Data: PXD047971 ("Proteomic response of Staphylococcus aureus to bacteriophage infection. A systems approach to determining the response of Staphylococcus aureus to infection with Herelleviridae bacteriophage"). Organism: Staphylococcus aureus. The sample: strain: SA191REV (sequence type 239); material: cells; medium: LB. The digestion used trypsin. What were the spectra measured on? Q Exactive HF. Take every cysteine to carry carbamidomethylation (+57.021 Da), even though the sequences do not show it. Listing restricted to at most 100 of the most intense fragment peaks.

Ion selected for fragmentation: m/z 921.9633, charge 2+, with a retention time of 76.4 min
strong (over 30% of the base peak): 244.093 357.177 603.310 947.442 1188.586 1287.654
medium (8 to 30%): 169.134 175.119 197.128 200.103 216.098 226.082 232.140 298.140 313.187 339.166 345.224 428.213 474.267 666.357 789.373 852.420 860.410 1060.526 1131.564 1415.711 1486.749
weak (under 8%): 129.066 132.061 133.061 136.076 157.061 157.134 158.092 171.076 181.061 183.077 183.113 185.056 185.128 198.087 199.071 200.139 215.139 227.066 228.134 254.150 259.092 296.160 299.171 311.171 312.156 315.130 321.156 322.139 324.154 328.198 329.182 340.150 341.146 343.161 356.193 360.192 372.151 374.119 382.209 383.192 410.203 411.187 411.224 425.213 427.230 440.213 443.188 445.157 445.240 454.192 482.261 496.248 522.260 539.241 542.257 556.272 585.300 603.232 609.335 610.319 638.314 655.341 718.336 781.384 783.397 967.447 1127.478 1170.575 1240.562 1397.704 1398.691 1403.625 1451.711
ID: NEIAQVGAISAADEEIGR
Confidence: 0.99
Modified residues: none | Share of listed intensity explained: 77% | Backbone bonds with an ion: 16 of 17 | Order taken from the database: N1-E2
Ion assignments:
y12: 1188.586
b2: 244.093
b3: 357.177
y9: 947.442
y5: 603.310
y13: 1287.654
a2: 216.098
y10: 1060.526
y15: 1486.749
b4: 428.213
b2-H2O: 226.082
y3: 345.224
y11: 1131.564
y8: 860.410
int. AQ: 200.103
b3-H2O: 339.166
y14: 1415.711
y4: 474.267
y1: 175.119
int. IAQ: 313.187
y7: 789.373
y2: 232.140
b3-NH3: 340.150
y14-NH3: 1398.691
y6: 718.336
b5: 556.272
a3: 329.182
int. IA: 185.128
b6: 655.341
b4-NH3: 411.187
b2-NH3: 227.066
int. QV: 228.134
int. AQV: 299.171
y12-H2O: 1170.575
y5-H2O: 585.300
int. QV-CO: 200.139
y1-NH3: 158.092
b4-H2O: 410.203
b6-NH3: 638.314
y14-H2O: 1397.704
b8: 783.397
b5-NH3: 539.241
int. IA-CO: 157.134
int. EE: 259.092
int. AQVG: 356.193
int. DEE: 374.119
int. ADEE: 445.157
int. GA: 129.066
y3-NH3: 328.198
Another precursor seems to contribute: DQPVYLCDANGIASYR/2 at m/z 921.43, with b3 341.146, y3 425.213, b4 440.213, y4 496.248, y5 609.335, y6 666.357